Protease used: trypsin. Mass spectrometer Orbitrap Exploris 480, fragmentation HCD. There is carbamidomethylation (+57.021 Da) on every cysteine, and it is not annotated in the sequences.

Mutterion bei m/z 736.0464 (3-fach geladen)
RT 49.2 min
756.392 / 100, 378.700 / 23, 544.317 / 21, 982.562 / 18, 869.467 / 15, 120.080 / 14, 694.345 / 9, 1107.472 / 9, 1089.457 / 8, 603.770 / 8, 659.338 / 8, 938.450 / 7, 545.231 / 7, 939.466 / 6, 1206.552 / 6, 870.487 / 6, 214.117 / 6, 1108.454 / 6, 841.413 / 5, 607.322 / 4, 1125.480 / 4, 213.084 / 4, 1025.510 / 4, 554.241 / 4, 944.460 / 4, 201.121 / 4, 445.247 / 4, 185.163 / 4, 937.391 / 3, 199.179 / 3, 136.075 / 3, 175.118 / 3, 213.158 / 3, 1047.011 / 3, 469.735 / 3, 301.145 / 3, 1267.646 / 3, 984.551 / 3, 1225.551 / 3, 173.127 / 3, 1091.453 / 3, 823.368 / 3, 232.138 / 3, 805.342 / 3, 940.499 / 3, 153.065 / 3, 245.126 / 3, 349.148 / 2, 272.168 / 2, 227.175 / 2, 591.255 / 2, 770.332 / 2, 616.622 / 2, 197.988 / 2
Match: VNSFCTIDSTVLLPDVNVGR [confident, 99%]
Modified residues: only the fixed ones
Formula: C95H156N26O32S
Theoretical neutral mass: 2205.1100 Da
Intensity explained: 71%
Bond coverage: 12 of 19
Neutral mass: 2205.117 Da
Peak annotations: 120.080 -> immonium F, 173.127 -> internal TV-CO, 175.118 -> y1, 185.163 -> internal VL-CO, 199.179 -> internal LL-CO, 201.121 -> internal TV, 213.084 -> internal PD, 213.158 -> internal VL, 214.117 -> b2, 227.175 -> internal LL, 232.138 -> y2, 301.145 -> b3, 349.148 -> internal NSF, 378.700 -> y7²⁺, 445.247 -> y4, 544.317 -> y5, 659.338 -> y6, 756.392 -> y7, 805.342 -> b7-NH3, 869.467 -> y8, 937.391 -> b8, 982.562 -> y9, 1107.472 -> b10-H2O, 1108.454 -> b10-NH3, 1125.480 -> b10, 1206.552 -> b11-H2O